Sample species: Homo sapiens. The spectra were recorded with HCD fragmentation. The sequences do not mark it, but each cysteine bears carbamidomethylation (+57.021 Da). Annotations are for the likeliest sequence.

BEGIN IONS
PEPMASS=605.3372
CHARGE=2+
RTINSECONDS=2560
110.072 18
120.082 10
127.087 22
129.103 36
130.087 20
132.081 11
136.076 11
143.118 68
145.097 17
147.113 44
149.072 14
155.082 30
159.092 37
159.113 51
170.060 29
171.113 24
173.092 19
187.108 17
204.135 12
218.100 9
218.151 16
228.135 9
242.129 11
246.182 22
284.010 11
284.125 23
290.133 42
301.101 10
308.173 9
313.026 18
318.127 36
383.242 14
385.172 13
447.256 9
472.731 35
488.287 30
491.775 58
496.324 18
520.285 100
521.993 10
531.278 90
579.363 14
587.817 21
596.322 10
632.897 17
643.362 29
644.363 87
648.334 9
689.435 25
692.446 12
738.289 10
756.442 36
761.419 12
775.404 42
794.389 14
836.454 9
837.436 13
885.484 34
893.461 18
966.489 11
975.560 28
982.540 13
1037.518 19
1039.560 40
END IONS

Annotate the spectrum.
147.113 (y(1) +K); 246.182 (y(2) +V); 383.242 (y(3) +H); 496.324 (y(4) +L); 643.362 (y(5) +M[Oxidation]); 756.442 (y(6) +L); 885.484 (y(7) +E); 982.540 (y(8) +P); 491.775 (y(8)²⁺); 1039.560 (y(9) +G); 520.285 (y(9)²⁺); 171.113 (b(2) +GI); 228.135 (b(3) +G); 129.103 (y(1)-H2O); 130.087 (y(1)-NH3); 579.363 (y(5)-CH4SO); 692.446 (y(6)-CH4SO); 975.560 (y(9)-CH4SO); 488.287 (y(9)-CH4SO²⁺); 143.118 (a(2)); 284.125 (internal GPE); 110.072 (imm(H))

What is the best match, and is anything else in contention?
- GIGPELM[Oxidation]LHVK (99%)

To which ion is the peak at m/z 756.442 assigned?
m/z 756.442 is y(6): the last 6 residues (LMLHVK), charge 1+.